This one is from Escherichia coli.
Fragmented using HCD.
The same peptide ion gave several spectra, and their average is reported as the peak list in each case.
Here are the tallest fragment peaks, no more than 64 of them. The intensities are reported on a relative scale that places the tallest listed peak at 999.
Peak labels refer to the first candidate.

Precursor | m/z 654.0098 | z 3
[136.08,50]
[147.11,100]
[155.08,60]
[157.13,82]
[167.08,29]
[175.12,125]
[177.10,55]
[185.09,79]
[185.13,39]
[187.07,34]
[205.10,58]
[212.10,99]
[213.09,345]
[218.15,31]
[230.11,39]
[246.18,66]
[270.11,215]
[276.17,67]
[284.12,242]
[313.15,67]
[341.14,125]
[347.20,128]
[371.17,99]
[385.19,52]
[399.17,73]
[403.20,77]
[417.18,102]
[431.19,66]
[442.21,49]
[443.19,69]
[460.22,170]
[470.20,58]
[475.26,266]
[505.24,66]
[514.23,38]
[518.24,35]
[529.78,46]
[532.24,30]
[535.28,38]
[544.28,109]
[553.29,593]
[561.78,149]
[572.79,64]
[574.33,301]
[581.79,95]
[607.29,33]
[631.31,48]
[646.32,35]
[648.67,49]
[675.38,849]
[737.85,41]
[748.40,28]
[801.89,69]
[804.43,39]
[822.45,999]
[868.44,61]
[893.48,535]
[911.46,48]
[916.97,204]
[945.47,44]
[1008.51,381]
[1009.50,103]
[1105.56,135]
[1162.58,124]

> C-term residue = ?
The residue is arginine (R).

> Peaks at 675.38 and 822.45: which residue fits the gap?
Observed difference: 147.07. Matching residue: phenylalanine (F). Residue mass: 147.07.

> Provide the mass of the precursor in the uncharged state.
Mass (neutral) 1959.008 Da, computed as (m/z − 1.00728) × 3.

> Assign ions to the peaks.
internal-GP	155.08
y1+	175.12
internal-FG-CO	177.10
internal-PD-CO	185.09
internal-DA	187.07
internal-FG	205.10
internal-PD	213.09
internal-GPD	270.11
y2+	276.17
internal-PDA	284.12
internal-GPDA	341.14
y3+	347.20
internal-FGPD	417.18
internal-PDAF	431.19
y4+	475.26
internal-PDAFT	532.24
y10-H2O++	544.28
y10++	553.29
y11-H2O++	572.79
y5+	574.33
y11++	581.79
internal-PDAFTV	631.31
y12-H2O++	646.32
y6+	675.38
y7-H2O+	804.43
y7+	822.45
y8+	893.48
y9+	1008.51
y9+ isotope	1009.50
y10+	1105.56
y11+	1162.58

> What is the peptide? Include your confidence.
E[Glu->pyro-Glu]LRNRFGPDAFTVQATR, 99%

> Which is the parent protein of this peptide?
NADH-quinone oxidoreductase subunit C/D (nuoC, P33599), residues 24 to 40.